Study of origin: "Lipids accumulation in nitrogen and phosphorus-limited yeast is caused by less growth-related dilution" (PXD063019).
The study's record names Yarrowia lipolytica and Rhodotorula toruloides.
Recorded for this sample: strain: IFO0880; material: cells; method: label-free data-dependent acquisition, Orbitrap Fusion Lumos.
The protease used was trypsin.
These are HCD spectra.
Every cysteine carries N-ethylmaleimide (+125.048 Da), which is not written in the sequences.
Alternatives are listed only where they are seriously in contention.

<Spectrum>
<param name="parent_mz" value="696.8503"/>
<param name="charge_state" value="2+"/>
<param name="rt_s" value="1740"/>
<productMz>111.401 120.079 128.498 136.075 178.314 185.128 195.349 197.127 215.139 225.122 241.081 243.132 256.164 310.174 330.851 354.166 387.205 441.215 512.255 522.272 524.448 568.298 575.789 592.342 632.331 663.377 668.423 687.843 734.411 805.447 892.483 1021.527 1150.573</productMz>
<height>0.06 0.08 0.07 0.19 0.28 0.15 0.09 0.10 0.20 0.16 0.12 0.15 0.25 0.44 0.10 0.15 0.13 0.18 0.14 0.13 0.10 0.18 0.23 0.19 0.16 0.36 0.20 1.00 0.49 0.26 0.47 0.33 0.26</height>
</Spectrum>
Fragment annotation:
592.342,y5
663.377,y6
734.411,y7
805.447,y8
892.483,y9
1021.527,y10
1150.573,y11
575.789,y11++
632.331,y12++
243.132,b2
225.122,b2-H2O
354.166,b3-H2O
215.139,a2
687.843,prec-H2O++
Leading candidate: ELEESAAASTTRK, probability 99%
Modified residues: none
Calculated mass: 1391.6892 Da
Mass error: -2.3 ppm
Share of listed intensity explained: 59%
Cleavages seen: 8 of 12
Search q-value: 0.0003
Protein match: RRM domain-containing protein (AAT19DRAFT_16180, A0A2T0A5Y7)
Residues: 55-67
Neutral mass: 1391.686 Da